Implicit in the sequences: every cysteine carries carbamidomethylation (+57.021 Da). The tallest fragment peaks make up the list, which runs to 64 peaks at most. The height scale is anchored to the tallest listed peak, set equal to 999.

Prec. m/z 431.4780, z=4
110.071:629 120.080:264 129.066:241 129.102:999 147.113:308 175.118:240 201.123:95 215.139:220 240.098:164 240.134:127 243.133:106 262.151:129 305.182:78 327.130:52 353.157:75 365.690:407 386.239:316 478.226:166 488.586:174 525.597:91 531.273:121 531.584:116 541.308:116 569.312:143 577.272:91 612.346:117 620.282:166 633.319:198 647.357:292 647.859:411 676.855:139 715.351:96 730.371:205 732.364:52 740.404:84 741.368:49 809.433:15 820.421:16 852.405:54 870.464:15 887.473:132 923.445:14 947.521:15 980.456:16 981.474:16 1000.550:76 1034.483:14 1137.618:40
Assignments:
ion	m/z
y1 +K	147.113
y4 +HKE	541.308
y5 +A	612.346
y6 +Q	740.404
y7 +F	887.473
y8 +L	1000.550
y9 +H	1137.618
y9²⁺	569.312
y11²⁺ +SQ	676.855
b2 +IE	243.133
y1-H2O	129.102
y3-H2O	386.239
y4-H2O²⁺	262.151
a2	215.139
internal SQH	353.157
imm H	110.071
imm F	120.080
Possible identities:
1. IEQSQHLFQAHKEK [99%]
Mods: none; Elemental formula: C76H119N23O23; Calculated mass: 1721.8849 Da; Mass error: -1.2 ppm; Intensity explained: 51%; Bond coverage: 9 of 13; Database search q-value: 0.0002; Protein: Arfaptin-1 (ARFIP1, P53367); Protein's organism: Homo sapiens; Observed mass: 1721.883 Da; Residues the ladder does not order: I1-E2, S4-Q5, H11-E13

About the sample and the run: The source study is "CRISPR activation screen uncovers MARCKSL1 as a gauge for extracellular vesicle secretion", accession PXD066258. The sample was taken from Homo sapiens. The digestion used trypsin. Fragmentation type: HCD.